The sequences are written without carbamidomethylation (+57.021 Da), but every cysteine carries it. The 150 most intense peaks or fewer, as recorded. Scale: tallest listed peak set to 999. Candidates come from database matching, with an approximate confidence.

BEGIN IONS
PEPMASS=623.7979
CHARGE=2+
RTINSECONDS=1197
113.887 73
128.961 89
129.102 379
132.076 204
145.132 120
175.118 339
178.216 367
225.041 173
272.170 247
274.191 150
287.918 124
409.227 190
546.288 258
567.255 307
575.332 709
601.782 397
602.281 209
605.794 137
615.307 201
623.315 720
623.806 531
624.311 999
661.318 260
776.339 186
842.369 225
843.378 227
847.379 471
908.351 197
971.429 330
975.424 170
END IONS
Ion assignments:
- 175.118: y1+
- 272.170: y2+
- 409.227: y3+
- 546.288: y4+
- 661.318: y5+
- 776.339: y6+
- 847.379: y7+
- 975.424: b9+
First choice: SAIQAN[Deamidated]DHHPR (99%)
Modified residues: deamidation on N6
Chemical formula: C51H79N19O18
Calculated mass: 1245.5850 Da
Matched intensity: 24%
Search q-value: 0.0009
Species: Homo sapiens
Order taken from the database: S1-Q4

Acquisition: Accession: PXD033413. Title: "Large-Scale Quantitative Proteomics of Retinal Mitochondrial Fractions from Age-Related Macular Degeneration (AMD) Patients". The sample analysed here came from Homo sapiens. Sample details: material: retinal pigment epithelium, organelle-enriched fraction; clinical group: early AMD (Minnesota Grading System stage 2). The enzyme used for digestion was trypsin. Which instrument? Orbitrap Fusion Lumos.